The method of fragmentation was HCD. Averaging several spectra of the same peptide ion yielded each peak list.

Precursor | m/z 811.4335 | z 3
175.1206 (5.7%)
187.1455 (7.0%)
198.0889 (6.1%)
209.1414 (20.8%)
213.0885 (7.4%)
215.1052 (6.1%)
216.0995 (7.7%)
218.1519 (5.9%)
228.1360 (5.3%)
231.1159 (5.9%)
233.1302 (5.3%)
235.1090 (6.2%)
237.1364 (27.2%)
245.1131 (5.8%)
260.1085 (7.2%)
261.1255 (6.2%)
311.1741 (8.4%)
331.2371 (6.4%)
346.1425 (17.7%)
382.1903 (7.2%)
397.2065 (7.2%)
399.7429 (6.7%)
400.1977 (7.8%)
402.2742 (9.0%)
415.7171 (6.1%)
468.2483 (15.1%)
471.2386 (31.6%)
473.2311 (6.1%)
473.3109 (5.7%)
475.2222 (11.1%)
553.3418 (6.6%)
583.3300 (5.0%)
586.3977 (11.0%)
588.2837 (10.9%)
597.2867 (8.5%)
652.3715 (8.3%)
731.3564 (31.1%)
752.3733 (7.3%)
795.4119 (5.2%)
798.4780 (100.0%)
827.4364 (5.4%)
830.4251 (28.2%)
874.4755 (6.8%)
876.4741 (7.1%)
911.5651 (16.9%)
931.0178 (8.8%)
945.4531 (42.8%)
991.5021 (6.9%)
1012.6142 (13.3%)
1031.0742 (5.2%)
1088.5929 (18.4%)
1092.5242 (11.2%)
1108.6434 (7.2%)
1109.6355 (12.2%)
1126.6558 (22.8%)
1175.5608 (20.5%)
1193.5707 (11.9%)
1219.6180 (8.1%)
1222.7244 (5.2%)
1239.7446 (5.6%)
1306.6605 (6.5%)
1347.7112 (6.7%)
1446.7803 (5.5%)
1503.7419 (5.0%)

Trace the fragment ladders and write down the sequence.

The precursor m/z of 811.4335 at charge 3+ translates to a neutral mass of 2431.279 Da.

We read the y series from the C-terminus, starting from water plus a proton (19.018):
y2 218.1519: +199.1341 = tentatively A + K, order unknown
y3 331.2371: +113.0852 = L/I
y4 402.2742: +71.0371 = A
y5 473.3109: +71.0367 = A
y6 586.3977: +113.0868 = L/I
y8 798.4780: +212.0803 = tentatively D + P, order unknown
y9 911.5651: +113.0871 = L/I
y10 1012.6142: +101.0491 = T
y11 1126.6558: +114.0416 = N
y12 1239.7446: +113.0888 = L/I
From: last y ion; to: whole peptide (MH+); difference: 1192.54 = residues not identified by this step

Stepping through the b ions from the N-terminus, beginning from a proton (1.007):
b2 237.1364: +236.1291 = tentatively H + V, order unknown
b3 400.1977: +163.0613 = Y
b4 471.2386: +71.0409 = A
b6 731.3564: +260.1178 = tentatively L/I + M(+15.99), or P + Y, order unknown
b7 830.4251: +99.0687 = V
b8 945.4531: +115.0280 = D
b9 1092.5242: +147.0711 = F
b10 1193.5707: +101.0465 = T
b11 1306.6605: +113.0898 = L/I

The steps fix <236.1291>YA<260.1178>VDFTLNTL<212.0803>LAAL<199.1341>, where a mass stands for residues that they leave open. L is written for L/I.

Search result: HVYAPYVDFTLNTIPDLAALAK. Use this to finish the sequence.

236.1291 Da is HV, whose residues add up to 236.127.
260.1178 Da is PY, whose residues add up to 260.116.
212.0803 Da is PD, whose residues add up to 212.080.
199.1341 Da is AK, whose residues add up to 199.132.
The peptide's calculated mass is 2431.279 Da.

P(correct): 99%
Peak assignments: 218.1519 y2 | 331.2371 y3 | 402.2742 y4 | 473.3109 y5 | 586.3977 y6 | 798.4780 y8 | 399.7429 y8(2+) | 911.5651 y9 | 1012.6142 y10 | 1126.6558 y11 | 1239.7446 y12 | 237.1364 b2 | 400.1977 b3 | 471.2386 b4 | 731.3564 b6 | 830.4251 b7 | 415.7171 b7(2+) | 945.4531 b8 | 473.2311 b8(2+) | 1092.5242 b9 | 1193.5707 b10 | 597.2867 b10(2+) | 1306.6605 b11 | 1108.6434 y11-H2O | 1109.6355 y11-NH3 | 1222.7244 y12-NH3 | 382.1903 b3-H2O | 1175.5608 b10-H2O | 588.2837 b10-H2O(2+) | 1503.7419 b13-H2O | 752.3733 b13-H2O(2+) | 209.1414 a2 | 198.0889 NT-H2O internal | 213.0885 PD internal | 215.1052 VD internal | 216.0995 NT internal | 228.1360 LN internal | 233.1302 PY-CO internal | 235.1090 YA internal | 261.1255 PY internal | 397.2065 PDLA internal | 468.2483 PDLAA internal | 475.2222 PYVD internal